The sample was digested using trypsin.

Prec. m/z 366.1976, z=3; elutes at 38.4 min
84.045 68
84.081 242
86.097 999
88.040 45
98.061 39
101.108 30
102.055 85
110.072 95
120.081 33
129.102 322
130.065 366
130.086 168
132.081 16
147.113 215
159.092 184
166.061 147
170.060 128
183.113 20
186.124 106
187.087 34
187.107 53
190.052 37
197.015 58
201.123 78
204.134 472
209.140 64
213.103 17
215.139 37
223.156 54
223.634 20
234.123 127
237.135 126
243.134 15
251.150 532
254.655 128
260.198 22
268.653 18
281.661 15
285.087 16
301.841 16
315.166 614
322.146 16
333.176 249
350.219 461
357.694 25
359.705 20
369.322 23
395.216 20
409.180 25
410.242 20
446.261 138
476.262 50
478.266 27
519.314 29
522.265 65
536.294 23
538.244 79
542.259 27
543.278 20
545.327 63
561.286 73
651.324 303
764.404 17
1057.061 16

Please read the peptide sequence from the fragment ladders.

In neutral form, the 3+ precursor at m/z 366.1976 has a mass of 1095.571 Da.

We read the y series from the C-terminus, starting from water plus a proton (19.018):
y1 147.113: +128.095 = K
y2 204.134: +57.021 = G
y3 333.176: +129.042 = E
y4 446.261: +113.085 = L/I
y5 561.286: +115.025 = D
Remaining mass between the last y ion and MH+: 535.29 = residues left unassigned

b ladder as read from the N-terminus, with a proton (1.007) as the base:
b2 251.150: +250.143 = a gap that could be H + L/I
b3 350.219: +99.069 = V
b4 536.294: +186.075 = W
b5 651.324: +115.030 = D
b6 764.404: +113.080 = L/I
Final b -> MH+ less water: 314.16 = a gap that could be K + W

Putting the steps together: [250.143]VWDLEGK. This is not a full sequence. L = Leu or Ile.

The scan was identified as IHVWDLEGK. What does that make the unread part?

IH weighs 250.143, for the gap of 250.143.
The peptide's calculated mass is 1095.571 Da.

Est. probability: 99%
Annotated peaks:
  147.113 y1
  204.134 y2
  333.176 y3
  446.261 y4
  223.634 y4^2+
  561.286 y5
  251.150 b2
  350.219 b3
  536.294 b4
  268.653 b4^2+
  651.324 b5
  764.404 b6
  129.102 y1-18
  130.086 y1-17
  186.124 y2-18
  187.107 y2-17
  315.166 y3-18
  543.278 y5-18
  223.156 a2
  209.140 internal HV-28
  215.139 internal LE-28
  237.135 internal HV
  243.134 internal LE
  538.244 internal HVWD
  84.045 imm. E-18
  84.081 imm. K-17
  86.097 imm. L/I
  88.040 imm. D
  101.108 imm. K
  102.055 imm. E
  110.072 imm. H
  159.092 imm. W